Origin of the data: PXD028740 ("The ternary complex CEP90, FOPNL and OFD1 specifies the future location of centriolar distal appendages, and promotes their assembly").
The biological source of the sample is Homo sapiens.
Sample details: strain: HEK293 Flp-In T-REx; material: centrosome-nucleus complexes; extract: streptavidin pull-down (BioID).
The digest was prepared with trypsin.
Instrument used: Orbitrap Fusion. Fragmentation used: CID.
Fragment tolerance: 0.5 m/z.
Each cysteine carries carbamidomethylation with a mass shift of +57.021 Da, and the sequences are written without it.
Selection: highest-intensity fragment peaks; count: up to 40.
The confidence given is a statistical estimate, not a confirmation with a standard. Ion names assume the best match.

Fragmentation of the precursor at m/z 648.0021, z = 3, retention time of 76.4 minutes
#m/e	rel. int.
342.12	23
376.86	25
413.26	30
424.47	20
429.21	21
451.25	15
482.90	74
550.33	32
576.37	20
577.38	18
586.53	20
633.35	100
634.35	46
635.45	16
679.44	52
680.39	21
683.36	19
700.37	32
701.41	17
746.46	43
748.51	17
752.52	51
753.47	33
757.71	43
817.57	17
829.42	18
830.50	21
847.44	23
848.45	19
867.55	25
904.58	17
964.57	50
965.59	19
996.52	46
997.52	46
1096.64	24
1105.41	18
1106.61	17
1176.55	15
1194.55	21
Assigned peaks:
376.86,y7++
424.47,b7++
429.21,y4
683.36,b6-NH3
700.37,b6
701.41,b6 iso1
748.51,b13-H2O++
752.52,y7
757.71,b13++
829.42,b7-H2O
830.50,b7-NH3
847.44,b7
996.52,y9
Match: QKTENVFVDEPLIHATT [90%]
Mods: none | Elemental formula: C86H136N22O29 | Monoisotopic mass: 1940.9844 Da | Precursor mass error: +0.1 ppm | Bonds covered: 5 of 16 | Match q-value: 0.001 | Source protein: Kinectin (KTN1, Q86UP2) | Residues: 216-232 | Measured neutral mass: 1940.984 Da | Peptide ends: one end was not made by the enzyme | Stretches of unproven order: Q1-V6, D9-E10, P11-I13, H14-T17